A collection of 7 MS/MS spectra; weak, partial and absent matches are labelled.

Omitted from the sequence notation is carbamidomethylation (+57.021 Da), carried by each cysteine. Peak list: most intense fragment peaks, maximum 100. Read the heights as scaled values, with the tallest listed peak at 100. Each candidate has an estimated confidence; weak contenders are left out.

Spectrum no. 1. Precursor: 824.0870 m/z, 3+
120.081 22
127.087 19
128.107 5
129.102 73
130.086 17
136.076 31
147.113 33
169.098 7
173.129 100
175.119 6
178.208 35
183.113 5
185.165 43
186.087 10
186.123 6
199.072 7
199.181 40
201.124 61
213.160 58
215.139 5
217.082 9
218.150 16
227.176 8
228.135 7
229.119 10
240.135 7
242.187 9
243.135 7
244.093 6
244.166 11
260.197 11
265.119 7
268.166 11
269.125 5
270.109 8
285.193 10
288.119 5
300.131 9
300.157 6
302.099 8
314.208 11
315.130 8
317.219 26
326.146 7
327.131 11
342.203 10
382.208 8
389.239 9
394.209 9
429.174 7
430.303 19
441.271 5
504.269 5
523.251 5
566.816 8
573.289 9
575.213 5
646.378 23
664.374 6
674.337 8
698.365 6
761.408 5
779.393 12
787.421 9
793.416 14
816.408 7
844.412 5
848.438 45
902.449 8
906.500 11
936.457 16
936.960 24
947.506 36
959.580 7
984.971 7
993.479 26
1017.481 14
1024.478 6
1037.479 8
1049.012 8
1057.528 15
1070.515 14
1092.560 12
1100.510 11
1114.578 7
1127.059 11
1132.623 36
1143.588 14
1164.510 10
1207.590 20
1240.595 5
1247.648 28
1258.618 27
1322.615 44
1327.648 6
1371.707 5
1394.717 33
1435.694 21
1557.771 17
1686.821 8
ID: [Acetyl]-SIIKNGQEYFDGKVSDSELGIK selected as M+1
Assignment confidence: 90%
Labelled peaks:
| m/z | ion |
|---|---|
| 120.081 | imm(F) |
| 129.102 | y1-H2O |
| 130.086 | y1-NH3 |
| 136.076 | imm(Y) |
| 147.113 | y1 |
| 215.139 | a2 |
| 242.187 | y2-H2O |
| 243.135 | b2 |
| 260.197 | y2 |
| 285.193 | internal-GKV |
| 300.131 | internal-NGQ |
| 300.157 | internal-ELG |
| 315.130 | internal-GQE |
| 317.219 | y3 |
| 429.174 | internal-NGQE |
| 430.303 | y4 |
| 566.816 | y11++ |
| 646.378 | y6 |
| 761.408 | y7 |
| 779.393 | y14++ |
| 848.438 | y8 |
| 936.457 | y17++ |
| 936.960 | y17++ isotope |
| 947.506 | y9 |
| 984.971 | y18-NH3++ |
| 993.479 | y18++ |
| 1049.012 | y19-NH3++ |
| 1057.528 | y19++ |
| 1132.623 | y11 |
| 1247.648 | y12 |
| 1394.717 | y13 |
| 1557.771 | y14 |
| 1686.821 | y15 |

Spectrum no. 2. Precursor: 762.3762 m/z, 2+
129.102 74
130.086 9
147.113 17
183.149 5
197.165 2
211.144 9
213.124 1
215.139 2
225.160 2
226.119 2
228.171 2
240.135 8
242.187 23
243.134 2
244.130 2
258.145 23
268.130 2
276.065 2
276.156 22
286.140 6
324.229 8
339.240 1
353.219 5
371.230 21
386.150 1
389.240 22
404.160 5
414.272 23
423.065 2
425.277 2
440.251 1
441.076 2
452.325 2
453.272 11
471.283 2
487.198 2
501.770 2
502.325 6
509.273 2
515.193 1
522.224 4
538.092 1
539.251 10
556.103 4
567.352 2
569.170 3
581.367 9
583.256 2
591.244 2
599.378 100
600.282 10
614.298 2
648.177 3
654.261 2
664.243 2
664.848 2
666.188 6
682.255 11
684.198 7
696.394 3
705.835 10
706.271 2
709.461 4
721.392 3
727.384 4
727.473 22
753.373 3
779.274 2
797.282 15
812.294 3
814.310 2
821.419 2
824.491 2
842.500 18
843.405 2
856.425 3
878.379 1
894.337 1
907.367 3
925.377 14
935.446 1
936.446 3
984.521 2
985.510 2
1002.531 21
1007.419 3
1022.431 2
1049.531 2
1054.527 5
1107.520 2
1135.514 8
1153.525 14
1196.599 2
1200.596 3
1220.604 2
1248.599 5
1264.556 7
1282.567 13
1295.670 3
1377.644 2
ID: no peptide assigned

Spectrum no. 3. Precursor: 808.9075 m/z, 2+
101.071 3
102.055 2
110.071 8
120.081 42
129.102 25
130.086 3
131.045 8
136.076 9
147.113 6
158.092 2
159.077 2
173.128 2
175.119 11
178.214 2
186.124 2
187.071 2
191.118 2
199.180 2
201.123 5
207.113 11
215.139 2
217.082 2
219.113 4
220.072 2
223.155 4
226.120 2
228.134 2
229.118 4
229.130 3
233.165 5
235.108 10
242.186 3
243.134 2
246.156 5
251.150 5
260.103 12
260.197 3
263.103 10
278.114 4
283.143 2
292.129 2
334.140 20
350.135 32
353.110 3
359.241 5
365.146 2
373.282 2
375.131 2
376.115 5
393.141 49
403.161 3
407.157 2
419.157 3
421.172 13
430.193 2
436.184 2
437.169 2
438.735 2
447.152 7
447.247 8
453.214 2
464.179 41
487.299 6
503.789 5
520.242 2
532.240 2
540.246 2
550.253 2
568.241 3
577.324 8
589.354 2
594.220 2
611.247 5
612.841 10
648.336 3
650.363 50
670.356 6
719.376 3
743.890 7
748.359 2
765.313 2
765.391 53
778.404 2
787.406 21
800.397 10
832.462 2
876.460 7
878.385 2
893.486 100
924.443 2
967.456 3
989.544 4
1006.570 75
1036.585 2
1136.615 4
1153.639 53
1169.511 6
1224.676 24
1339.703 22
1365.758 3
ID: [Acetyl]-SFDAFIKDYQLAR selected as M+1
Assignment confidence: 99%
Labelled peaks:
| m/z | ion |
|---|---|
| 101.071 | imm(Q) |
| 102.055 | a1 |
| 120.081 | imm(F) |
| 136.076 | imm(Y) |
| 158.092 | y1-NH3 |
| 159.077 | internal-DA-CO |
| 175.119 | y1 |
| 187.071 | internal-DA |
| 191.118 | internal-AF-CO |
| 219.113 | internal-AF |
| 229.130 | y2-NH3 |
| 235.108 | internal-FD-CO |
| 242.186 | internal-IK |
| 246.156 | y2 |
| 263.103 | internal-FD |
| 292.129 | internal-YQ |
| 334.140 | internal-FDA |
| 359.241 | y3 |
| 407.157 | internal-DYQ |
| 438.735 | y7-NH3++ |
| 447.247 | y7++ |
| 487.299 | y4 |
| 503.789 | y8++ |
| 520.242 | internal-DYQL |
| 577.324 | y9++ |
| 612.841 | y10++ |
| 650.363 | y5 |
| 670.356 | y11++ |
| 743.890 | y12++ |
| 748.359 | y6-NH3 |
| 765.391 | y6 |
| 876.460 | y7-NH3 |
| 893.486 | y7 |
| 989.544 | y8-NH3 |
| 1006.570 | y8 |
| 1136.615 | y9-NH3 |
| 1153.639 | y9 |
| 1224.676 | y10 |
| 1339.703 | y11 |

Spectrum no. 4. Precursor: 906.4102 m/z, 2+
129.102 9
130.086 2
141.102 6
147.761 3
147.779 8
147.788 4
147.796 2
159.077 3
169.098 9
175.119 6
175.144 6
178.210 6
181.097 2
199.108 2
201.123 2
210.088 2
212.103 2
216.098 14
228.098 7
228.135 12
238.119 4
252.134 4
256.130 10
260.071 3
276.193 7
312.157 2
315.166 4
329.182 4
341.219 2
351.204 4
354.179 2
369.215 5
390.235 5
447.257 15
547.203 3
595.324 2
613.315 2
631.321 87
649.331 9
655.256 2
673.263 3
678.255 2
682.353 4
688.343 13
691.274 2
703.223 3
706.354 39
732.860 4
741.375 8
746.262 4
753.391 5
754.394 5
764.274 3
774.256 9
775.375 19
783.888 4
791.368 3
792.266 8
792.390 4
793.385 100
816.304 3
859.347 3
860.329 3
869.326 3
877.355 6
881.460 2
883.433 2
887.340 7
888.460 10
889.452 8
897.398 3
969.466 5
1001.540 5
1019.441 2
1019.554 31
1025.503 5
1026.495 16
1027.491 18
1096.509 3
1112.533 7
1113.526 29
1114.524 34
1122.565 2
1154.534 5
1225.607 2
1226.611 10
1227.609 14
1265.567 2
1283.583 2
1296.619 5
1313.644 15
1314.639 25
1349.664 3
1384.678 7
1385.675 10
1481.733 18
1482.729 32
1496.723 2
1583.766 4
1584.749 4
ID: not identified

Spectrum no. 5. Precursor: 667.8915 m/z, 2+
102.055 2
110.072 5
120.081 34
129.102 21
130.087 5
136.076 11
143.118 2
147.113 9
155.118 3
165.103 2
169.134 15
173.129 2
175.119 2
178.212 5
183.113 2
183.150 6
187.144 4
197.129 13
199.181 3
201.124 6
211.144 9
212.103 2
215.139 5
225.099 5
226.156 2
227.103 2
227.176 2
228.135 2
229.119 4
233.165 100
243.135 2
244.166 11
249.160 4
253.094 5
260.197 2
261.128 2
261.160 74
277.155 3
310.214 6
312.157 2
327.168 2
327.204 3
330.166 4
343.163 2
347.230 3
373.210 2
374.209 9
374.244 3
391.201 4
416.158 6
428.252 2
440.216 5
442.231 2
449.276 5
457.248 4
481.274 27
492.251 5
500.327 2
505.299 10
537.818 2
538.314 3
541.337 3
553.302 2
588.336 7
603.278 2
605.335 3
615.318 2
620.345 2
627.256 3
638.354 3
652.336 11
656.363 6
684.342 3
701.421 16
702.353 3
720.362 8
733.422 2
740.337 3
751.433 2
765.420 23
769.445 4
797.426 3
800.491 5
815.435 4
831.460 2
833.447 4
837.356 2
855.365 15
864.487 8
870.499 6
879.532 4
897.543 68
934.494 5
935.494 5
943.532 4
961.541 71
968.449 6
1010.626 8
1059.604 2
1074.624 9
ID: FIIPVLM[Oxidation]GTSLK
Assignment confidence: 99%
Labelled peaks:
| m/z | ion |
|---|---|
| 120.081 | imm(F) |
| 129.102 | y1-H2O |
| 130.087 | y1-NH3 |
| 147.113 | y1 |
| 169.134 | internal-PV-CO |
| 173.129 | internal-SL-CO |
| 183.113 | internal-SL-H2O |
| 183.150 | internal-IP-CO |
| 197.129 | internal-PV |
| 199.181 | internal-II-CO |
| 201.124 | internal-SL |
| 211.144 | internal-IP |
| 227.176 | internal-II |
| 233.165 | a2 |
| 260.197 | y2 |
| 261.128 | internal-LM[Oxidation] |
| 261.160 | b2 |
| 310.214 | internal-IPV |
| 347.230 | y3 |
| 374.209 | y7-H2O++ |
| 374.244 | b3 |
| 449.276 | y9-CH4SO++ |
| 457.248 | internal-PVLM[Oxidation] |
| 481.274 | y9++ |
| 505.299 | y5 |
| 537.818 | y10++ |
| 538.314 | y10++ isotope |
| 588.336 | y6-CH4SO |
| 615.318 | internal-PVLM[Oxidation]GT |
| 652.336 | y6 |
| 701.421 | y7-CH4SO |
| 765.420 | y7 |
| 800.491 | y8-CH4SO |
| 864.487 | y8 |
| 897.543 | y9-CH4SO |
| 943.532 | y9-H2O |
| 961.541 | y9 |
| 1010.626 | y10-CH4SO |
| 1074.624 | y10 |

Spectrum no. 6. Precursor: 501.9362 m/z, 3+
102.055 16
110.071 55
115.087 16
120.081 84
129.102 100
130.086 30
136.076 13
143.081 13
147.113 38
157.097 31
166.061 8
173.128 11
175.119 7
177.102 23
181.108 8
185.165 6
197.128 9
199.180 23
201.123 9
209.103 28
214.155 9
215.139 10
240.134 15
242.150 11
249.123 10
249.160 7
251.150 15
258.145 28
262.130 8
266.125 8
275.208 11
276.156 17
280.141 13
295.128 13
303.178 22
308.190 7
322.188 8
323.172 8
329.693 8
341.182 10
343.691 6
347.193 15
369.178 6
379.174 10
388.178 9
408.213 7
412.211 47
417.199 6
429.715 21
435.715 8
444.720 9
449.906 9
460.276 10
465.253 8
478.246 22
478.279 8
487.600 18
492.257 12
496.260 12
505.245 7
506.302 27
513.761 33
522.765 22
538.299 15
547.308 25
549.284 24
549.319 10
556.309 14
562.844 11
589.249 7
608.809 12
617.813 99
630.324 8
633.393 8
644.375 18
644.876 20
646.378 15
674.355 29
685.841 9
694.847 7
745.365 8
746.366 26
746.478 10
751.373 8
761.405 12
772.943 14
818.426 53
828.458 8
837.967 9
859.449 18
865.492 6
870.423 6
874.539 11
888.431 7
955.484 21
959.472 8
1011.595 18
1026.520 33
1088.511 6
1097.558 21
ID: [Acetyl]-LIHAAHGDVSLAEK selected as M+1
Assignment confidence: 99%
Labelled peaks:
| m/z | ion |
|---|---|
| 102.055 | imm(E) |
| 110.071 | imm(H) |
| 129.102 | y1-H2O |
| 130.086 | y1-NH3 |
| 147.113 | y1 |
| 258.145 | y2-H2O |
| 266.125 | internal-AHG |
| 276.156 | y2 |
| 280.141 | internal-HAA |
| 322.188 | internal-IHA |
| 347.193 | y3 |
| 412.211 | y12+++ |
| 417.199 | internal-HAAH |
| 449.906 | y13+++ |
| 460.276 | y4 |
| 478.246 | y9++ |
| 513.761 | y10++ |
| 547.308 | y5 |
| 549.284 | y11++ |
| 608.809 | y12-H2O++ |
| 617.813 | y12++ |
| 646.378 | y6 |
| 674.355 | y13++ |
| 761.405 | y7 |
| 818.426 | y8 |
| 955.484 | y9 |
| 1026.520 | y10 |
| 1097.558 | y11 |

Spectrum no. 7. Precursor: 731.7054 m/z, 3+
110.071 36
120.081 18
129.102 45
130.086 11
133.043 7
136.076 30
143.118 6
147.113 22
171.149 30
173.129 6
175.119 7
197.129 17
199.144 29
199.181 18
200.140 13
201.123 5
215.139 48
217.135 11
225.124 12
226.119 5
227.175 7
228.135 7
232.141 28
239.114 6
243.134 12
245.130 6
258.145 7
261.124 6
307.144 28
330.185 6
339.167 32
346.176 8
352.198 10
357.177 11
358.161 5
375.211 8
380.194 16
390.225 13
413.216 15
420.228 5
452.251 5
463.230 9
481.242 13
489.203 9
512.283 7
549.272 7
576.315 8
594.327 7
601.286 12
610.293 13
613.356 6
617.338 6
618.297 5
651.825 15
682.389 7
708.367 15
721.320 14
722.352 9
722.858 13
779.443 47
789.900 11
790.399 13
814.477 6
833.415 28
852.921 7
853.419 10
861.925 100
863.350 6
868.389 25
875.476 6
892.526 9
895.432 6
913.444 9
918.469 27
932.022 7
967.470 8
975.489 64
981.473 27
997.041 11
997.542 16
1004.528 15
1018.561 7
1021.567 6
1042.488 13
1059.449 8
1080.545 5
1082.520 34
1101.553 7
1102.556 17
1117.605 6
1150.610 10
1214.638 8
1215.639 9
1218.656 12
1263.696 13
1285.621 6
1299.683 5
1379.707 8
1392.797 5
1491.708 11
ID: EINLGSYILLGRGEESNDGR selected as M+1
Assignment confidence: 90%
Labelled peaks:
| m/z | ion |
|---|---|
| 136.076 | imm(Y) |
| 175.119 | y1 |
| 215.139 | a2 |
| 225.124 | b2-H2O |
| 232.141 | y2 |
| 243.134 | b2 |
| 258.145 | internal-LGS |
| 339.167 | b3-H2O |
| 357.177 | b3 |
| 452.251 | b4-H2O |
| 651.825 | y12++ |
| 708.367 | y13++ |
| 789.900 | y14++ |
| 790.399 | y14++ isotope |
| 833.415 | y15++ |
| 852.921 | y16-H2O++ |
| 853.419 | y16-NH3++ |
| 861.925 | y16++ |
| 863.350 | y8 |
| 918.469 | y17++ |
| 975.489 | y18++ |
| 1059.449 | y10-NH3 |
| 1285.621 | y12-NH3 |

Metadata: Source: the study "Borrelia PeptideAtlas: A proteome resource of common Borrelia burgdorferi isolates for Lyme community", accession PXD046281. This one is from Borreliella burgdorferi. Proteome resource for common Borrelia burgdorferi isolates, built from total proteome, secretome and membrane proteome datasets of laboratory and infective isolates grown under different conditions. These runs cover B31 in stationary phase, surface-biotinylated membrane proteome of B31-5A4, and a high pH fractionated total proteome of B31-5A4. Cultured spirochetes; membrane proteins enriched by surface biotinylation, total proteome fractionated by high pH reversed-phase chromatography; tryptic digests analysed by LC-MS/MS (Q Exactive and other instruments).